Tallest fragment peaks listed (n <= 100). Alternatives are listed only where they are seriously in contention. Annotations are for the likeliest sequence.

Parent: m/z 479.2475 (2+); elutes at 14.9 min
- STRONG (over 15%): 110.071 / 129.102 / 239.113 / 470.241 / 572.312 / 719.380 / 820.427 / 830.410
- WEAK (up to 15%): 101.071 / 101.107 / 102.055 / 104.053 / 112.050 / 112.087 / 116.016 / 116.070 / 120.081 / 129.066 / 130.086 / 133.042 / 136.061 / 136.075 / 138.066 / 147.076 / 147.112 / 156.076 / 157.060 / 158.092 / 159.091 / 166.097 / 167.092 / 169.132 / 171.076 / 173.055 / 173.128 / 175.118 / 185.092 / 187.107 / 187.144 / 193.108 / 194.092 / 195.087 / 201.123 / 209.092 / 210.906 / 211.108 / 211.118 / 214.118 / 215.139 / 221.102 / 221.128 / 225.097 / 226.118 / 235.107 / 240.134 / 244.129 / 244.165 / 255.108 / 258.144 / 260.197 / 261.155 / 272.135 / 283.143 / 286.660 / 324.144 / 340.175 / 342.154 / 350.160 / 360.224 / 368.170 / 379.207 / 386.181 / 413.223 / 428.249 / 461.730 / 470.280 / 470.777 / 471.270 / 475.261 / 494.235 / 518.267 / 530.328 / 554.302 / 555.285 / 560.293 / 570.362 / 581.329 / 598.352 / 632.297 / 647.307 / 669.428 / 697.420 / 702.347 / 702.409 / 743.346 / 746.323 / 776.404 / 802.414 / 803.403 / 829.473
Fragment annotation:
  175.118 y1 +R
  475.261 y4 +SVN
  572.312 y5 +P
  286.660 y5 2+
  719.380 y6 +F
  820.427 y7 +T
  239.113 b2 +HT
  386.181 b3 +F
  158.092 y1-NH3
  272.135 y2-NH3
  554.302 y5-H2O
  555.285 y5-NH3
  702.347 y6-NH3
  802.414 y7-H2O
  803.403 y7-NH3
  221.102 b2-H2O
  368.170 b3-H2O
  211.118 a2
  470.241 precursor-H2O 2+
  185.092 internal PS
  187.107 internal SV
  214.118 internal VN
  110.071 imm H
  112.087 imm R-NH3
  120.081 imm F
Peptide candidates:
1) HTFPSVNR (99%)
Modified residues: none
Mass error: -2.5 ppm
Explained intensity: 56%
Bond coverage: 5 of 7
Protein: glutamyl aminopeptidase (LOC116299877, A0A6P8I8R5)
Measured neutral mass: 956.480 Da

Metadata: The analysed material came from Actinia fragacea. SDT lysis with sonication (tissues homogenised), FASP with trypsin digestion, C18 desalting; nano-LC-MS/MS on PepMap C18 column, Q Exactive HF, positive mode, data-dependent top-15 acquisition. Sample conditions: extract: SDT buffer protein extract, trypsin digest. Enzyme used for proteolysis: trypsin. The peptide ions were fragmented by HCD; the mass spectrometer was Q Exactive HF.